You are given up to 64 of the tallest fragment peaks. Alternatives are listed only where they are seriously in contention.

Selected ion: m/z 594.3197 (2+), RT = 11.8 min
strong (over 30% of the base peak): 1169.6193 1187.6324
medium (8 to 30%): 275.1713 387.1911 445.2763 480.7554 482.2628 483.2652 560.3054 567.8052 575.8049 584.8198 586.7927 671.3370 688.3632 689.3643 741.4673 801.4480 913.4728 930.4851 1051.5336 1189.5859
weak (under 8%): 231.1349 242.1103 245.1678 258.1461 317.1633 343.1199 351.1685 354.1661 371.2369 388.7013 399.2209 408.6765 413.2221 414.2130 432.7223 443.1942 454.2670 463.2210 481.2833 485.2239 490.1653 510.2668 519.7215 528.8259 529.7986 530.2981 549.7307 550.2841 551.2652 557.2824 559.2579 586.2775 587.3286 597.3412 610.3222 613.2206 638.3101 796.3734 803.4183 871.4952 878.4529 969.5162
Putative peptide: Q(deam)KELQDAVQK - 98%
Mods: deamidation on Q1
Formula: C50H86N14O19
Theoretical neutral mass: 1186.6194 Da
Mass error: +4.6 ppm
Share of listed intensity explained: 42%
Protein: Invasion associated locus B family protein (BruAb2_0649, Q577X4)
Position in protein: 175-184
Order not shown by the fragments: A7-V8, Q9-K10
Explained peaks:
- 258.1461: b2
- 275.1713: y2
- 387.1911: b3
- 445.2763: y4
- 482.2628: b4-H2O
- 529.7986: y9++
- 530.2981: y9++ M+1
- 560.3054: y5
- 610.3222: b5-H2O
- 671.3370: y6-NH3
- 688.3632: y6
- 796.3734: b7-H2O
- 801.4480: y7
- 913.4728: b8
- 930.4851: y8
- 1187.6324: precursor

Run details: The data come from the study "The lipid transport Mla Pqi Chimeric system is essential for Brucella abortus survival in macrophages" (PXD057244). Origin (species): Brucella abortus. The protein sample was treated with trypsin for digestion. Instrument of acquisition: timsTOF Pro.